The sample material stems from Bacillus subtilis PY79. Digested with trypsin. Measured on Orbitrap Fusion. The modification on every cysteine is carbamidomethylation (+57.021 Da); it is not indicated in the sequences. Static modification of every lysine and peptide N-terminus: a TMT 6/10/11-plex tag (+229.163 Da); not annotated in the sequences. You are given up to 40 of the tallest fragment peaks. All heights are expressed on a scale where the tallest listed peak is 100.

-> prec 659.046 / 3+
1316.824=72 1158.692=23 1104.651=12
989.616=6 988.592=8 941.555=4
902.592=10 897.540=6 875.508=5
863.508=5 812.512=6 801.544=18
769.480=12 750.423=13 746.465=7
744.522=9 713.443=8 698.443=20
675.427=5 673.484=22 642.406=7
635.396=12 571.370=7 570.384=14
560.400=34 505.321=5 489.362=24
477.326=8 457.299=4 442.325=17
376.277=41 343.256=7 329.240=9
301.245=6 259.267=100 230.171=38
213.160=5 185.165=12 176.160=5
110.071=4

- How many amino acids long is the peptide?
  Length: 14 residues.

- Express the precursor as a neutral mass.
  1974.116 Da, obtained as 3 × (m/z − 1.00728).

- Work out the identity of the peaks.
    376.277 y1+
  477.326 y2+
  635.396 y4+
  750.423 y5+
  863.508 y6+
  343.256 b1+
  442.325 b2+
  570.384 b3+
  698.443 b4+
  769.480 b5+
  897.540 b6+
  230.171 intact tag

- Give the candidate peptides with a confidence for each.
  LVQQAQSQLN(+0.98)GTTK [confident]

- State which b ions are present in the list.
  b1, b2, b3, b4, b5 and b6.

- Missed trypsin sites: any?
  Count: 0.

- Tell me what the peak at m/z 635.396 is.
  m/z 635.396 is identified as y4+, representing the last 4 residues (GTTK), charge 1+.

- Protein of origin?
  Small, acid-soluble spore protein D (sspD, P04833), residues 51 to 64.